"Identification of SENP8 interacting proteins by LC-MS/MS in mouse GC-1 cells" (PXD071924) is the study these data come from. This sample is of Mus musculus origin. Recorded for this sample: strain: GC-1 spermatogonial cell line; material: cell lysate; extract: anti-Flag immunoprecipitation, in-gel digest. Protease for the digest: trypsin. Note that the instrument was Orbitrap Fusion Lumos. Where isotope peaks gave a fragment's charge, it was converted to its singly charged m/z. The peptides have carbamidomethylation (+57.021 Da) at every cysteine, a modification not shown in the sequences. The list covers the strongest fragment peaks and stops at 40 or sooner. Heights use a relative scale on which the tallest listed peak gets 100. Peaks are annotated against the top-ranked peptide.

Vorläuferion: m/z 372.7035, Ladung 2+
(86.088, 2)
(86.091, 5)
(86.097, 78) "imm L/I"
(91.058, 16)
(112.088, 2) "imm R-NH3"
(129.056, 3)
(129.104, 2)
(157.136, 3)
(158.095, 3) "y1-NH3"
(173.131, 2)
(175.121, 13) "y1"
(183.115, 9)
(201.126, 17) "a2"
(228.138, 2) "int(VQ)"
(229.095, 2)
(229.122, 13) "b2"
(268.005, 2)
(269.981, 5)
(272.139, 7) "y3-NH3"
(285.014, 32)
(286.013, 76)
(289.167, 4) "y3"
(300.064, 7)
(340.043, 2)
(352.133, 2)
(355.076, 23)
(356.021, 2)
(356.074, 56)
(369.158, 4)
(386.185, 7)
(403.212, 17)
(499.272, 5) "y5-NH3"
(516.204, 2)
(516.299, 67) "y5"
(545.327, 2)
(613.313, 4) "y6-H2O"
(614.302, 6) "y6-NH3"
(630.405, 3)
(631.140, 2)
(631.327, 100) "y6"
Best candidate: IDVQGGR, probable, 90%
Modified residues: none
Elemental formula: C30H53N11O11
Calculated mass: 743.3926 Da
Bonds covered: 4 of 6
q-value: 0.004
Order not shown by the fragments: V3-Q4